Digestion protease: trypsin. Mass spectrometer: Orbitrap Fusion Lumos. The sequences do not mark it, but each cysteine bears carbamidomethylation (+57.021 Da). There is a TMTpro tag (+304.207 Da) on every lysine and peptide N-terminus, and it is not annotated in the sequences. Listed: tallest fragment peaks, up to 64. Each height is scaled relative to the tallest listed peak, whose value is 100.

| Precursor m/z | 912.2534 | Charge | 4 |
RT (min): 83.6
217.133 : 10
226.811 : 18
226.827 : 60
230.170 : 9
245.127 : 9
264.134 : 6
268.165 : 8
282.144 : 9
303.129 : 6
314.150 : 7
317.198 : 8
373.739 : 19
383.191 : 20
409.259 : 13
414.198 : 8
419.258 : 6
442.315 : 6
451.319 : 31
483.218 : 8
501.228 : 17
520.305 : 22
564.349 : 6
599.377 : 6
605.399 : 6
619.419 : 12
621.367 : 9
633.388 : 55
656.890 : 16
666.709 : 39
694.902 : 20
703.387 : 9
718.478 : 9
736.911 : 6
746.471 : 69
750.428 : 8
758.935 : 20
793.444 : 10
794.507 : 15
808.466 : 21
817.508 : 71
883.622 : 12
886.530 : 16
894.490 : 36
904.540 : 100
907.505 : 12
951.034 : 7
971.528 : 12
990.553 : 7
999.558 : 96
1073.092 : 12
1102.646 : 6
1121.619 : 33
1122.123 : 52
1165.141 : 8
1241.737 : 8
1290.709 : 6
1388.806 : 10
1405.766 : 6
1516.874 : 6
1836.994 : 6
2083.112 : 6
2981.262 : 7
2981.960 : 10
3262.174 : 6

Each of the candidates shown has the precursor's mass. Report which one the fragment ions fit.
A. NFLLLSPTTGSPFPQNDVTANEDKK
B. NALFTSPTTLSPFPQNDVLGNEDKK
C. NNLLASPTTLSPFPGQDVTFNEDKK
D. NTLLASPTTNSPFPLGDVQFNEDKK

Which one? D, NTLLASPTTNSPFPLGDVQFNEDKK. Matched b and y ion counts: 8 for A, 7 for B, 9 for C and 25 for D.

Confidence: 0.99
Marked peaks: y1 = 451.319, y2 = 883.622, y2(2+) = 442.315, y4(2+) = 564.349, y5 = 1241.737, y5(2+) = 621.367, y6 = 1388.806, y6(2+) = 694.902, y7 = 1516.874, y7(2+) = 758.935, y8(2+) = 808.466, y10(2+) = 894.490, y11(2+) = 951.034, y12(2+) = 999.558, y12(3+) = 666.709, y13(2+) = 1073.092, y14(2+) = 1121.619, y15(2+) = 1165.141, b1 = 419.258, b2 = 520.305, b3 = 633.388, b4 = 746.471, b5 = 817.508, b6 = 904.540, b8 = 1102.646, y7-17(2+) = 750.428, y12-18(2+) = 990.553, b6-18 = 886.530, a3 = 605.399, a4 = 718.478, int. PF-28 = 217.133, int. PF = 245.127, int. PLG = 268.165, int. TNS = 303.129, int. PLGD = 383.191, int. PTTN = 414.198, int. PTTNS = 501.228, y14(2+) iso1 = 1122.123